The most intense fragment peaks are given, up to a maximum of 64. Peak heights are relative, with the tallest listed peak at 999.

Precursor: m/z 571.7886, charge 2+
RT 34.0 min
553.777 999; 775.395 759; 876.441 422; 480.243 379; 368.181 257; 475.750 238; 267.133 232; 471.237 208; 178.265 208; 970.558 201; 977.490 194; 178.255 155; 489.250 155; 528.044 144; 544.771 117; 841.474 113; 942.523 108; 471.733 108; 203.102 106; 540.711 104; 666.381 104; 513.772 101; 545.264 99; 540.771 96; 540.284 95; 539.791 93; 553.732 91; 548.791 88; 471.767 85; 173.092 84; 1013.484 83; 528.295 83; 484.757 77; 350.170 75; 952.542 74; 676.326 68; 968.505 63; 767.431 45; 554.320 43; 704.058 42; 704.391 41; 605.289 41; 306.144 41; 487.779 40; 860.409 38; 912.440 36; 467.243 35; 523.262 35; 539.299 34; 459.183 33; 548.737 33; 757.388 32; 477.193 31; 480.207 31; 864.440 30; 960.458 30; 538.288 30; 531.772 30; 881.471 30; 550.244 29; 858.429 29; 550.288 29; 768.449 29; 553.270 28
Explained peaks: 267.133: y2 | 368.181: y3 | 538.288: y5 | 666.381: y6 | 767.431: y7 | 881.471: y8 | 968.505: y9 | 484.757: y9++ | 477.193: b5 | 605.289: b6 | 676.326: b7 | 775.395: b8 | 876.441: b9 | 977.490: b10 | 489.250: b10++ | 350.170: y3-H2O | 864.440: y8-NH3 | 475.750: y9-H2O++ | 459.183: b5-H2O | 757.388: b8-H2O | 858.429: b9-H2O | 960.458: b10-NH3 | 480.243: b10-H2O++ | 203.102: internal TT
Leading candidate: SSSNTKAVTTF
Estimated confidence: firm
Lower-ranked matches: none
Monoisotopic mass: 1141.5615 Da; Precursor error: +1.0 ppm; Matched intensity: 46%; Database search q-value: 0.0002; Precursor neutral mass: 1141.563 Da; Residues the ladder does not order: none

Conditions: The specimen is from Homo sapiens. The sample: material: brain tumor tissue; clinical group: medulloblastoma; extract: HLA class I immunoprecipitation (W6/32). The workflow contained no protease digestion step. Fragmentation: CID; instrument: Orbitrap Fusion Lumos.